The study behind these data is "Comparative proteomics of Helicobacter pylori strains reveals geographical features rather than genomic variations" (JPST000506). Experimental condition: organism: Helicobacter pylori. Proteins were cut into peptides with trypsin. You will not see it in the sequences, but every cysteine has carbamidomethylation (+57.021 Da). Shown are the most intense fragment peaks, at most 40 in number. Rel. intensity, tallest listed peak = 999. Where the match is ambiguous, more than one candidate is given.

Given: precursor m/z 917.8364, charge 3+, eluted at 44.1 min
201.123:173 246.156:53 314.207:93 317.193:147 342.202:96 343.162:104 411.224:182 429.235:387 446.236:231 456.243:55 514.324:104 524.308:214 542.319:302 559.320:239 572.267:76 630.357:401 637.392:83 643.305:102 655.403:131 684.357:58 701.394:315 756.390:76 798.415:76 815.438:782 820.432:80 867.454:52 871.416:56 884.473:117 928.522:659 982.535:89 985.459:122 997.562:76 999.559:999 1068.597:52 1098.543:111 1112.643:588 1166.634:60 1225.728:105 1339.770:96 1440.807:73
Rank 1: SILDIINDIADQTNLLALNAAIEAAR (99%)
Modified residues: none
Formula: C119H203N33O41
Calculated mass: 2750.4814 Da
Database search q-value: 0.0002
Peaks accounted for:
246.156 y2+
317.193 y3+
446.236 y4+
559.320 y5+
630.357 y6+
701.394 y7+
815.438 y8+
928.522 y9+
999.559 y10+
1112.643 y11+
1225.728 y12+
1339.770 y13+
1440.807 y14+
201.123 b2+
314.207 b3+
429.235 b4+
542.319 b5+
655.403 b6+
884.473 b8+
997.562 b9+
1068.597 b10+
798.415 y8-NH3+
982.535 y10-NH3+
411.224 b4-H2O+
524.308 b5-H2O+
637.392 b6-H2O+
867.454 b8-NH3+
514.324 a5+
342.202 int(ILD)
343.162 int(IND)
456.243 int(DIIN)